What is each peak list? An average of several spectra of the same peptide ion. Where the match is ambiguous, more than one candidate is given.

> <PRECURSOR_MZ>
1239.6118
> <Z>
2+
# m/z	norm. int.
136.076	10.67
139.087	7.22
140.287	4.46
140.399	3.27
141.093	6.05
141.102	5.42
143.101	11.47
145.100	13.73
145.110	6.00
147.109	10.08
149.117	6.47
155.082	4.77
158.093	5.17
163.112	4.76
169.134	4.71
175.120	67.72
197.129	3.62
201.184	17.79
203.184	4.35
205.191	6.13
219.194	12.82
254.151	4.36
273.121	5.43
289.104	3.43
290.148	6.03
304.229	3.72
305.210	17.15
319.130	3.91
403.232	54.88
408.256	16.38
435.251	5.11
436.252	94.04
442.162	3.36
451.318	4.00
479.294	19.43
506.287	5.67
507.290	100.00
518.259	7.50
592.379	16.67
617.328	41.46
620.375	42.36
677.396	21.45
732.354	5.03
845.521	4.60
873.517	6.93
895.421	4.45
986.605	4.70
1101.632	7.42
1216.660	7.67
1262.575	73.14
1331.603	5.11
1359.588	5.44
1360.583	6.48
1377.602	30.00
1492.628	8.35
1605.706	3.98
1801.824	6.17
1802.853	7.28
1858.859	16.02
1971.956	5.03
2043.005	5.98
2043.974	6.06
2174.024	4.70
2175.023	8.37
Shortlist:
- [iTRAQ8plex]-MAIGPVIDN[Deamidated]GFYYDVDLDR [high, 99%]
Backbone bonds with an ion: 15 of 18; Source protein: Threonine--tRNA ligase (thrS, P0A8M3); Organism: Escherichia coli; Stretches of unproven order: P5-V6, G10-Y12
Explained peaks:
136.076: Y immonium
155.082: GP internal
158.093: y1-17
169.134: PV-28 internal
175.120: y1
197.129: PV internal
254.151: GPV internal
273.121: y2-17
290.148: y2
305.210: cleaved tag
403.232: y3
408.256: a1
436.252: b1
442.162: YYD internal
479.294: a2
507.290: b2
518.259: y4
592.379: a3
617.328: y5
620.375: b3
677.396: b4
732.354: y6
845.521: a6
873.517: b6
895.421: y7
986.605: b7
1101.632: b8
1216.660: b9
1262.575: y10
1359.588: y11-18
1360.583: y11-17
1377.602: y11
1492.628: y12
1605.706: y13
1801.824: y15
1802.853: y15 isotope
1858.859: y16
1971.956: y17

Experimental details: This one is from Escherichia coli. Fragmented using HCD.